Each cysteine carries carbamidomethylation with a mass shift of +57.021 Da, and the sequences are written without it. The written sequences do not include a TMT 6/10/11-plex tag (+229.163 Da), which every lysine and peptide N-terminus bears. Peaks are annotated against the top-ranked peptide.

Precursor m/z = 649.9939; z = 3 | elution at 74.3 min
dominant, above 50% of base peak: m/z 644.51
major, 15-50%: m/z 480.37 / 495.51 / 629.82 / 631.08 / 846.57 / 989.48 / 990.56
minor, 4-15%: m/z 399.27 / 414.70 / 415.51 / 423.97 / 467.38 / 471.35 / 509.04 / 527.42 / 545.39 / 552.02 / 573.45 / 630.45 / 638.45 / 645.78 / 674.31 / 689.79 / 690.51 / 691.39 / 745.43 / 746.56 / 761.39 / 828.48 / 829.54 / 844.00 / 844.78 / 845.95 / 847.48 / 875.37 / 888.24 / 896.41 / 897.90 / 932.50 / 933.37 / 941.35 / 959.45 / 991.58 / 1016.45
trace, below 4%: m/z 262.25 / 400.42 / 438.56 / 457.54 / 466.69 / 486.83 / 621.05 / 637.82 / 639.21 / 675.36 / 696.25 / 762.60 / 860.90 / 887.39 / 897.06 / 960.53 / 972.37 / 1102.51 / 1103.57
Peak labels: y2 (262.25), y3 (399.27), y3 isotope (400.42), y8++ (466.69), b7++ (480.37), y9++ (495.51), y4 (527.42), b3 (545.39), y10++ (552.02), b11++ (629.82), y12++ (637.82), b4 (674.31), b4 isotope (675.36), y5 (690.51), y5 isotope (691.39), b5 (745.43), b5 isotope (746.56), y6 (761.39), b6-H2O (828.48), b6-H2O isotope (829.54), b14++ (844.00), b6 (846.57), b6 isotope (847.48), y7 (875.37), y8 (932.50), y8 isotope (933.37), y9 (989.48), y9 isotope (990.56), y10 (1102.51)
Putative peptide: ESVEATIGGNAYQHSR
Posterior probability: 99%
Lower-ranked matches: nothing close
Modifications: only the fixed ones
Precursor mass error: -2.6 ppm
Cleavages seen: 12 of 15
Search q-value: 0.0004
Neutral mass: 1946.960 Da

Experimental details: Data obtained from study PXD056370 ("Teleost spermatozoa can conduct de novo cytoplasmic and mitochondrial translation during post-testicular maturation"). The analysed material came from Sparus aurata. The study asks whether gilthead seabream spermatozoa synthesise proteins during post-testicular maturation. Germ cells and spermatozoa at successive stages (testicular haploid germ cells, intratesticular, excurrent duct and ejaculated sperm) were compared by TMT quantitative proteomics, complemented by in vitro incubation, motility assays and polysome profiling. The protein sample was treated with trypsin for digestion. Peptides were fragmented with CID. Fragment tolerance: 0.5 m/z.